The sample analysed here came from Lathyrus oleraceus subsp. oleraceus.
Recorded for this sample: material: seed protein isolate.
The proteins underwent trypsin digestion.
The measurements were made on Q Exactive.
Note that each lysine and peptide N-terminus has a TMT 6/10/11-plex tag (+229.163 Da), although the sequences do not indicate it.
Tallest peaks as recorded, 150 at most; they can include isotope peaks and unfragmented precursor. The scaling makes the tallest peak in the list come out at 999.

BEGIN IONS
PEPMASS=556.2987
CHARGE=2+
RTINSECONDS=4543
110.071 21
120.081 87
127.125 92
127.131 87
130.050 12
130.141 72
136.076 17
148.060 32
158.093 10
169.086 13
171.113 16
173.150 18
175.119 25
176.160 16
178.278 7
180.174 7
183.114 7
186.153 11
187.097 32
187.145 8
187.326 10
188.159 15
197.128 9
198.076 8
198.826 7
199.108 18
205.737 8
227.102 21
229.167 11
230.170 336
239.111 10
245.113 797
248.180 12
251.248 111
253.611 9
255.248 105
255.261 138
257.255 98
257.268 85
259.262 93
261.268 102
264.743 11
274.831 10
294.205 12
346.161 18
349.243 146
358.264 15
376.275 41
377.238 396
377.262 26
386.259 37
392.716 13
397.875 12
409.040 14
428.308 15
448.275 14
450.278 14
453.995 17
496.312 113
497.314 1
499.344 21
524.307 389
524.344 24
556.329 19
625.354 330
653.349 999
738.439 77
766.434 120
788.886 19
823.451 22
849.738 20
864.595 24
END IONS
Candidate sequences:
- FFELTPE: 50%
- FFEITPE: 45%
Observed mass: 1110.583 Da
Ion assignments, taking the likeliest candidate: y1 +E 148.060 | y2 +P 245.113 | y3 +T 346.161 | b1 +F 377.238 | b2 +F 524.307 | b3 +E 653.349 | b4 +L 766.434 | y1-18 130.050 | y2-18 227.102 | a1 349.243 | a2 496.312 | a3 625.354 | a4 738.439 | int TP-28 171.113 | int TP 199.108 | immonium F 120.081 | intact tag 230.170 | reporter 127.125 | reporter 127.131 | reporter 130.141 | a2 M+1 497.314